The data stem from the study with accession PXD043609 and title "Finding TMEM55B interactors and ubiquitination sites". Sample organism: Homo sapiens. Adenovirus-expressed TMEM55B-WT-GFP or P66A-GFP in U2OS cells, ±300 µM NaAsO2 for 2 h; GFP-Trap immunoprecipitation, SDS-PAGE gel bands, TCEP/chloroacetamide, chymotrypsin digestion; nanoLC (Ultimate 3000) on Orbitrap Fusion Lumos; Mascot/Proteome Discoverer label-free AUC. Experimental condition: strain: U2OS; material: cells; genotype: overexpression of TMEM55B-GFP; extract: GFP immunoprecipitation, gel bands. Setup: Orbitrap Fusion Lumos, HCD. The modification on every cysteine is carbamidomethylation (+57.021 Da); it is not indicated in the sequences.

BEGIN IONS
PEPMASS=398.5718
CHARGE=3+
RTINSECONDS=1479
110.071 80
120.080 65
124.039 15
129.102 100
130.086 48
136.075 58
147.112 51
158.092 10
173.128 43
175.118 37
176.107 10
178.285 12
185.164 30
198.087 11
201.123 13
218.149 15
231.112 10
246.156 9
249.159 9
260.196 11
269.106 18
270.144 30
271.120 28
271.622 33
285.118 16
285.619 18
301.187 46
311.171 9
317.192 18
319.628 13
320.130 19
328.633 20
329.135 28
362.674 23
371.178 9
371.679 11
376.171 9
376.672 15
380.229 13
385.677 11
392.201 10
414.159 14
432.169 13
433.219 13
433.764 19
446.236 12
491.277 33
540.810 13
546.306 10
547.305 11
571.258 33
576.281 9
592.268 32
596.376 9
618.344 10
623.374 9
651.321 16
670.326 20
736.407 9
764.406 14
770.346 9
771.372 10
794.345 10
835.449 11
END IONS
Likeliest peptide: LVDNRPPALAK
ID confidence: secure
Not ruled out: -
Molecular formula: C53H92N16O15; Theoretical neutral mass: 1192.6928 Da; Share of listed intensity explained: 24%; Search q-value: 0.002; Species: Homo sapiens; Measured neutral mass: 1192.694 Da; Order not fixed by the main ion series: N4-R5, P6-L9
Ions assigned: {"147.112": "y1", "218.149": "y2", "596.376": "y6", "433.764": "y8^2", "491.277": "y9^2", "540.810": "y10^2", "129.102": "y1-H2O", "130.086": "y1-NH3", "201.123": "y2-NH3", "185.164": "a2"}